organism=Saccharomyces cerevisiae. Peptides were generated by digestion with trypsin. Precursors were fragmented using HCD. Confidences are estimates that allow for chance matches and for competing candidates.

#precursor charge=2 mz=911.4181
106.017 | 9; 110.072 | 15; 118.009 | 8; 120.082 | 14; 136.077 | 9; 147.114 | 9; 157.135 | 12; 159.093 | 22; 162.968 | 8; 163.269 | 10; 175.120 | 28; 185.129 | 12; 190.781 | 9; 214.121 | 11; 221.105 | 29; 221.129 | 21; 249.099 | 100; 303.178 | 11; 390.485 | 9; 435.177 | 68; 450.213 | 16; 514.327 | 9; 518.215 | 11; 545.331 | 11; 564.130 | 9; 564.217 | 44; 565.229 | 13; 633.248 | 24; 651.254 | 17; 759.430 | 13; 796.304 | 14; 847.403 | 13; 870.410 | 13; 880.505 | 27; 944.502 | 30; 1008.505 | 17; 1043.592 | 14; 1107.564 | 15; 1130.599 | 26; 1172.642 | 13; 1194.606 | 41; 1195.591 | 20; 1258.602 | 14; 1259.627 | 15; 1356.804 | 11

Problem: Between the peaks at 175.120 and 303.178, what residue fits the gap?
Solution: The observed gap, 128.058, agrees with the residue mass of glutamine (Q), 128.059.

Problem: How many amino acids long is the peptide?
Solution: 14 residues long.

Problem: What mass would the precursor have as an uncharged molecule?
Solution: In daltons, 1820.822, from (m/z − 1.00728) × 2.

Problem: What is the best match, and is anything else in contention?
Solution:
  [Gln->pyro-Glu]-QHWESYGQM[Oxidation]LLM[Oxidation]QR 90%

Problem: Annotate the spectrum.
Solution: b2+ at 249.10; b3+ at 435.18; b4+ at 564.22; y8-CH4SO+ at 944.50; a2+ at 221.11; y1+ at 175.12; b5-H2O+ at 633.25; Imm-W at 159.09; b5+ at 651.25; y8+ at 1008.51; y3+ at 450.21; y9-CH4SO+ at 1107.56; Imm-H at 110.07; b6-H2O+ at 796.30; y10+ at 1258.60; y2+ at 303.18; Imm-Y at 136.08

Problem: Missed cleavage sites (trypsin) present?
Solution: None present.

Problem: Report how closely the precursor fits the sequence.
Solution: Theoretical m/z 911.4060; mass error +13.3 ppm.

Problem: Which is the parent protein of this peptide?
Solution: Large ribosomal subunit protein mL38 (MRPL35, Q06678), residues 145 to 158.

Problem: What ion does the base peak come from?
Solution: m/z 249.099 is assigned as b2+, that is, the first 2 residues (QH), charge 1+.